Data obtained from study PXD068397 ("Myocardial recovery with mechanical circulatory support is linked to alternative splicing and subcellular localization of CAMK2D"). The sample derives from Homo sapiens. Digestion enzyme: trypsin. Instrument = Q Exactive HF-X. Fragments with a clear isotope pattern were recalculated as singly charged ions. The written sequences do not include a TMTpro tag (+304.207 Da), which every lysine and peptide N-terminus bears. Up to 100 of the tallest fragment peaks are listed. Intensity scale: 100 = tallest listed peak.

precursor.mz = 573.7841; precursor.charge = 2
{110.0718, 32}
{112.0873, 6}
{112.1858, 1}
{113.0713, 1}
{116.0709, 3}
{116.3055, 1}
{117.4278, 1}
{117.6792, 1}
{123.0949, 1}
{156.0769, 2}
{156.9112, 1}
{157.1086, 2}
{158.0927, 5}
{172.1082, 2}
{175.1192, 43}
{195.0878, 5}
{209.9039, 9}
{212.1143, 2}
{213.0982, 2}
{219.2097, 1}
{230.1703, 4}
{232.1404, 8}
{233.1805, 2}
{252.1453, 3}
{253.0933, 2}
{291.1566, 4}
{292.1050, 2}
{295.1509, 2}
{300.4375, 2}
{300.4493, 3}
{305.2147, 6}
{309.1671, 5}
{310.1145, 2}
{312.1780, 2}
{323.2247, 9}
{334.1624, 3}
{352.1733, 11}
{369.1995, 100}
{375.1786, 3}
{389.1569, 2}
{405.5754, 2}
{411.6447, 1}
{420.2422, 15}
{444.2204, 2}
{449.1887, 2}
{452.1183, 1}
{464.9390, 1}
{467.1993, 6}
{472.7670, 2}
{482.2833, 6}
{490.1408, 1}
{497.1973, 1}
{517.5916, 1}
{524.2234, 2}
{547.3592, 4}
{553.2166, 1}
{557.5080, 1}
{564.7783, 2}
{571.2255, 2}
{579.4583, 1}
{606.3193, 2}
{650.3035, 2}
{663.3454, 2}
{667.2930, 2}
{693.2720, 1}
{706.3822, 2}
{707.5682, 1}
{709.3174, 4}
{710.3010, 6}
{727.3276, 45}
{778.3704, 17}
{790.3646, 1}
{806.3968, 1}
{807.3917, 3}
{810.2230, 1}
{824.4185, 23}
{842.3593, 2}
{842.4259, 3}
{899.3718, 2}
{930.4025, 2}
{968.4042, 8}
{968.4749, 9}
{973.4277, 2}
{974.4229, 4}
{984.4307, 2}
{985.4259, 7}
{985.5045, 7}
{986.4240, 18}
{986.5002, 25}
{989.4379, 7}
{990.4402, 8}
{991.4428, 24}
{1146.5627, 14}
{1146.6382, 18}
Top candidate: DWGDHGR (0.95)
Formula: C43[13C]7H72N14[15N]2O15
Calculated monoisotopic mass: 1145.5539 Da
Precursor mass error: -0.2 ppm
Backbone bonds with an ion: 6 of 6
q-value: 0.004
Neutral mass: 1145.554 Da
Peak labels:
110.0718 imm. H
112.0873 imm. R-NH3
157.1086 y1-H2O
158.0927 y1-NH3
175.1192 y1
195.0878 int. HG
232.1404 y2
253.0933 int. DH
305.2147 whole tag
310.1145 int. GDH
352.1733 y3-NH3
369.1995 y3
420.2422 b1
467.1993 y4-NH3
524.2234 y5-NH3
564.7783 p-H2O++
606.3193 b2
663.3454 b3
709.3174 y6-H2O
710.3010 y6-NH3
727.3276 y6
778.3704 b4
1146.5627 p